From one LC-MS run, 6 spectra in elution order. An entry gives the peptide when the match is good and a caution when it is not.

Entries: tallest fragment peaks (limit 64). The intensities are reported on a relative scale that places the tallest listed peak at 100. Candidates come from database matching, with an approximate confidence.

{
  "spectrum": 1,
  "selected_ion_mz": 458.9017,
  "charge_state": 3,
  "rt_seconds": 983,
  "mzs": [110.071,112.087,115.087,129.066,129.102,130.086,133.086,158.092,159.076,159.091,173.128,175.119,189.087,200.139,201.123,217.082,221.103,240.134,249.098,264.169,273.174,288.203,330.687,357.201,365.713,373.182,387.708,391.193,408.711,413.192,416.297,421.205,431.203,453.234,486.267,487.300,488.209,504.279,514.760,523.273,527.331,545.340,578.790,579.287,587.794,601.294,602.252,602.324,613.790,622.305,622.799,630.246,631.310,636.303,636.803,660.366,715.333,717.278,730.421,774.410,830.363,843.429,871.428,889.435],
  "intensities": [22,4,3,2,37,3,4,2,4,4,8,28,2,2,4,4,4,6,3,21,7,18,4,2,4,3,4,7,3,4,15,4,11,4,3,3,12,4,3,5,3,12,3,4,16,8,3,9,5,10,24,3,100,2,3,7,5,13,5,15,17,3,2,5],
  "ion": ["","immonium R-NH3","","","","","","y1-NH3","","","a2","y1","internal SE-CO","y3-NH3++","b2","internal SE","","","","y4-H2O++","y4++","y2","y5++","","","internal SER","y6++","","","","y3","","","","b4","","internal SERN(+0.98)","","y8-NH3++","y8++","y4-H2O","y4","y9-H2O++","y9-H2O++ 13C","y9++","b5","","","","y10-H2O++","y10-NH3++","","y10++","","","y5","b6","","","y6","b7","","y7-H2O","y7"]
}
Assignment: LSERN(+0.98)NDEKLR (prob. 98%)
Elemental formula: C55H95N19O22
Matched intensity: 67%
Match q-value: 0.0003

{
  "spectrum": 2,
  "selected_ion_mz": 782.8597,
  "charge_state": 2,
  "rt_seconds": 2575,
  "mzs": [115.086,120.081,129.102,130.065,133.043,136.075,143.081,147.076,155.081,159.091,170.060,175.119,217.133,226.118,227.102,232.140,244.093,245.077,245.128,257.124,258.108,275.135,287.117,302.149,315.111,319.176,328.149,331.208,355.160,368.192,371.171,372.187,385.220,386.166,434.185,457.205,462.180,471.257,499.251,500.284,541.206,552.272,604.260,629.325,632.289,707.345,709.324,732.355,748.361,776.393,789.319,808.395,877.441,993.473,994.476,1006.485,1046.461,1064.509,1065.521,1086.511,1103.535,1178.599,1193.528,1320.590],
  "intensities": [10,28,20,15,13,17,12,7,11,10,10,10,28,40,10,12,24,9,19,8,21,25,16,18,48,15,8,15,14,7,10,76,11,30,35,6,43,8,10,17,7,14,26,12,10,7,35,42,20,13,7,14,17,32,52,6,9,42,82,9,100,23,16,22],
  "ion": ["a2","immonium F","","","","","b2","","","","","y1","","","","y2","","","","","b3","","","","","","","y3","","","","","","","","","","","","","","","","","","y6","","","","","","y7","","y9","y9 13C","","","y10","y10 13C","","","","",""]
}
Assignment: AADQ(+0.98)IAGQTFNDVGR isolated at M+1 (prob. 60%); or AADQIAGQ(+0.98)TFNDVGR isolated at M+1 (prob. 10%)

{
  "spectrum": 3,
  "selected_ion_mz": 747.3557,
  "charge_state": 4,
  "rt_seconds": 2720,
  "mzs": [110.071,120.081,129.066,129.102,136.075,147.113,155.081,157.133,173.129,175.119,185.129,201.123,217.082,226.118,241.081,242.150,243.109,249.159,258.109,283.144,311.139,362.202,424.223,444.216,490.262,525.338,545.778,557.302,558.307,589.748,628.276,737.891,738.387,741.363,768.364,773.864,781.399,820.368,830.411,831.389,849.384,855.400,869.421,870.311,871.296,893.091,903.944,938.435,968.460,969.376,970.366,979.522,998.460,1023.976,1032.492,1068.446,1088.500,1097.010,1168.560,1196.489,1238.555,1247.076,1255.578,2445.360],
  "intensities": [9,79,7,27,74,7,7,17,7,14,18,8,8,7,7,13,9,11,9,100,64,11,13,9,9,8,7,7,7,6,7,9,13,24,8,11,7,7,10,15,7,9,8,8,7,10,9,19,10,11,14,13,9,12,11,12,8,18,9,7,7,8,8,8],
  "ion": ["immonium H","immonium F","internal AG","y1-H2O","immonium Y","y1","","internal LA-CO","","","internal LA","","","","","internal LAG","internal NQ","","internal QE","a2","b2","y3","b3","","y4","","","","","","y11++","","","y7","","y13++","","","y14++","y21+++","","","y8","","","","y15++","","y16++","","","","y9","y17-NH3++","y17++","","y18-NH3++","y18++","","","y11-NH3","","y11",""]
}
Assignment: FYLAGNQEQEFLKYQQ(+0.98)EQGGHQSQK (prob. 60%); or FYLAGNQEQEFLKYQ(+0.98)QEQGGHQSQK (prob. 40%)
These differ only in where the modification sits.

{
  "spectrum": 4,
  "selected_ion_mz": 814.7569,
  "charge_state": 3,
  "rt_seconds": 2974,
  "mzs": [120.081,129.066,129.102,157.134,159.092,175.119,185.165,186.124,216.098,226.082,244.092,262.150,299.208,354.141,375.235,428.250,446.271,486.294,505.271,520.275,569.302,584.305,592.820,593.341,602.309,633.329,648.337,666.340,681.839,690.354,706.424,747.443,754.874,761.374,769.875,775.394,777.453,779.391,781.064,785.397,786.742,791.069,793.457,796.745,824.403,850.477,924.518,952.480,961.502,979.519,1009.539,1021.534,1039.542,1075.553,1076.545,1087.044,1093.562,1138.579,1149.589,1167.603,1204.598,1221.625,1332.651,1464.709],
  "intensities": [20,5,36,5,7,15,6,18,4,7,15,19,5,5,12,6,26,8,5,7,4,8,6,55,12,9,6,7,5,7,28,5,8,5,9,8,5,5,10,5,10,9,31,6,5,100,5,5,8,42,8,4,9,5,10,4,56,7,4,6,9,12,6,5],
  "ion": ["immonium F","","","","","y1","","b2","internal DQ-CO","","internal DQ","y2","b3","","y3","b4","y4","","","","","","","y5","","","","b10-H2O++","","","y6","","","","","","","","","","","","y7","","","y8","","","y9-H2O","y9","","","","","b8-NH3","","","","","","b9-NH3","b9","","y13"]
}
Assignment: GKLEK(+162.05)LFDQQNEGSIFAISR (prob. 90%)
Elemental formula: C107H172N28O37
Matched intensity: 56%
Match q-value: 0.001

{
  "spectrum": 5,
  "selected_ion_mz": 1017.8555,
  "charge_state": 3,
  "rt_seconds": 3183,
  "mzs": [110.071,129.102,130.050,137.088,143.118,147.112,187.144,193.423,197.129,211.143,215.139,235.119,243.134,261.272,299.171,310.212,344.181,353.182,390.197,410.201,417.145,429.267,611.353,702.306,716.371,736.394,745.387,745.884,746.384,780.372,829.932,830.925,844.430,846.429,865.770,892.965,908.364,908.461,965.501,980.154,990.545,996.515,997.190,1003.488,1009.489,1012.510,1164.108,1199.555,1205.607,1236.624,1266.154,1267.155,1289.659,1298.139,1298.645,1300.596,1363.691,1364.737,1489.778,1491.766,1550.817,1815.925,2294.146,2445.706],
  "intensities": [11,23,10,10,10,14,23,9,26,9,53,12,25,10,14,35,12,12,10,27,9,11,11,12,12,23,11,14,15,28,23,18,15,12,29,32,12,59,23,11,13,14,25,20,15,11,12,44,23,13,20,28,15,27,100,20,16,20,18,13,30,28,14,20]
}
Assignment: unidentified

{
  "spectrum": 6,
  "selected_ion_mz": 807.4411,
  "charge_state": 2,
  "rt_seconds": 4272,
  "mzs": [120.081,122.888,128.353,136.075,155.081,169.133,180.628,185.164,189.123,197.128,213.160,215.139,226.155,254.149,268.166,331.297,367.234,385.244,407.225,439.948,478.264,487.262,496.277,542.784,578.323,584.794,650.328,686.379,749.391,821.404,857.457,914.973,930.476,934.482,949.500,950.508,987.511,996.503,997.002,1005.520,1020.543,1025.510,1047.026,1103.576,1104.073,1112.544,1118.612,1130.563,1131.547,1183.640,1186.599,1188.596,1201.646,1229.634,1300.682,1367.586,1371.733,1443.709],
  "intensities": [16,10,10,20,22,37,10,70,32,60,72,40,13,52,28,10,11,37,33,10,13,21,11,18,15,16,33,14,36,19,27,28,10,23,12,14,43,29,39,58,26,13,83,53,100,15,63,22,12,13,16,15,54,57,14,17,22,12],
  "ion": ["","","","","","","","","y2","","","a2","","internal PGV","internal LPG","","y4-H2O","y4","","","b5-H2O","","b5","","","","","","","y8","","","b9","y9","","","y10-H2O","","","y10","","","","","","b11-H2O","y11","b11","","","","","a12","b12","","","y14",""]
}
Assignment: ELPGVIALDEAVPVAV + a sodium ion in place of a proton (+21.982 Da) (site open) (prob. 90%)

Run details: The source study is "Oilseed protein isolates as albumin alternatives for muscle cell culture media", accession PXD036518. Sample details: organism: Glycine max; material: soybean protein isolate; extract: alkaline extraction, acid precipitation, soluble at pH 7.2, ultrafiltration 3 kDa. Protease: trypsin. Note that the data were acquired on Orbitrap Exploris 480 with HCD fragmentation.